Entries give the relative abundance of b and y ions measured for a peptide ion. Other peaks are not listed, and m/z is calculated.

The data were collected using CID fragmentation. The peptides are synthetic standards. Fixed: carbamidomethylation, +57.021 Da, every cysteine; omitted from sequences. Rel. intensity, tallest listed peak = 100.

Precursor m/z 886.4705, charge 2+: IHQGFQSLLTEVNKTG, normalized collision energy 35
mz 251.150 intens 11 <b(2)> | mz 305.182 intens 7 <y(3)> | mz 379.209 intens 18 <b(3)>
mz 419.225 intens 14 <y(4)> | mz 436.230 intens 4 <b(4)> | mz 518.293 intens 14 <y(5)>
mz 583.299 intens 14 <b(5)> | mz 627.828 intens 11 <b(11) 2+> | mz 647.336 intens 14 <y(6)>
mz 668.859 intens 7 <y(12) 2+> | mz 677.362 intens 4 <b(12) 2+> | mz 697.370 intens 11 <y(13) 2+>
mz 711.357 intens 25 <b(6)> | mz 734.383 intens 11 <b(13) 2+> | mz 748.384 intens 46 <y(7)>
mz 761.399 intens 14 <y(14) 2+> | mz 798.389 intens 54 <b(7)> | mz 829.928 intens 61 <y(15) 2+>
mz 848.954 intens 100 <b(15) 2+> | mz 861.468 intens 32 <y(8)> | mz 911.473 intens 29 <b(8)>
mz 974.552 intens 11 <y(9)> | mz 1024.557 intens 57 <b(9)> | mz 1061.584 intens 29 <y(10)>
mz 1125.605 intens 21 <b(10)> | mz 1189.642 intens 14 <y(11)> | mz 1254.648 intens 43 <b(11)>
mz 1336.711 intens 11 <y(12)> | mz 1353.716 intens 61 <b(12)> | mz 1393.732 intens 50 <y(13)>
mz 1467.759 intens 21 <b(13)> | mz 1521.791 intens 57 <y(14)>

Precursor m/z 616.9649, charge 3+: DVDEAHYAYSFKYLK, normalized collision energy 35
mz 215.103 intens 3 <b(2)> | mz 260.197 intens 2 <y(2)> | mz 330.130 intens 2 <b(3)>
mz 393.231 intens 1 <y(6) 2+> | mz 423.260 intens 1 <y(3)> | mz 459.172 intens 1 <b(4)>
mz 474.763 intens 1 <y(7) 2+> | mz 532.720 intens 1 <b(9) 2+> | mz 551.355 intens 3 <y(4)>
mz 576.236 intens 1 <b(10) 2+> | mz 591.813 intens 2 <y(9) 2+> | mz 660.343 intens 7 <y(10) 2+>
mz 667.268 intens 1 <b(6)> | mz 695.861 intens 10 <y(11) 2+> | mz 698.424 intens 1 <y(5)>
mz 760.383 intens 11 <y(12) 2+> | mz 785.456 intens 3 <y(6)> | mz 795.349 intens 2 <b(13) 2+>
mz 817.896 intens 100 <y(13) 2+> | mz 830.332 intens 2 <b(7)> | mz 851.891 intens 1 <b(14) 2+>
mz 867.430 intens 1 <y(14) 2+> | mz 901.369 intens 2 <b(8)> | mz 948.519 intens 1 <y(7)>

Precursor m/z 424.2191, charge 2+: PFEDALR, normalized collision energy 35
mz 175.119 intens 3 <y(1)> | mz 245.128 intens 26 <b(2)> | mz 288.203 intens 3 <y(2)>
mz 359.240 intens 18 <y(3)> | mz 374.171 intens 14 <b(3)> | mz 375.693 intens 5 <y(6) 2+>
mz 474.267 intens 25 <y(4)> | mz 489.198 intens 16 <b(4)> | mz 560.235 intens 2 <b(5)>
mz 603.310 intens 100 <y(5)> | mz 673.319 intens 2 <b(6)> | mz 750.378 intens 42 <y(6)>